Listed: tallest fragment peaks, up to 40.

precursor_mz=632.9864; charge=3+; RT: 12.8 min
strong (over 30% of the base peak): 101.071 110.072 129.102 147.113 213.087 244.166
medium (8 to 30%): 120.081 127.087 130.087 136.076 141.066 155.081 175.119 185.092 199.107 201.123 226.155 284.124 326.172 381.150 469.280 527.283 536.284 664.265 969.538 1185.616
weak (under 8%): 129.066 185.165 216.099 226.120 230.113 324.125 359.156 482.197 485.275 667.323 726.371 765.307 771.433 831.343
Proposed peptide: ASQ[+0.9840]PDLVDTPTSSKPQPK - medium; or ASQPDLVDTPTSSKPQPK isolated at M+1 - very low
A deamidated peptide is hard to tell from a heavier isotope of the unmodified one.
Source protein: Proliferation marker protein Ki-67 (MKI67, P46013); Location: 1739-1756; Measured neutral mass: 1895.937 Da
Labelled peaks (top candidate):
ion	m/z
y1 +K	147.113
y2 +P	244.166
y4 +PQ	469.280
y7 +SSK	771.433
y9 +PT	969.538
y9^2+	485.275
y11 +DT	1185.616
y1-H2O	129.102
y1-NH3	130.087
y2-H2O	226.155
y10-NH3^2+	527.283
b2-H2O	141.066
b5-H2O	482.197
int. PDL	326.172
imm. Q	101.071

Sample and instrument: The biological source of the sample is Homo sapiens. Sample details: material: fibroblast cells; treatment: interleukin 1-beta; extract: nuclear protein fraction; method: data-dependent LC-MS/MS, Q Exactive, label-free. The enzyme used for digestion was trypsin. Fragmented by HCD.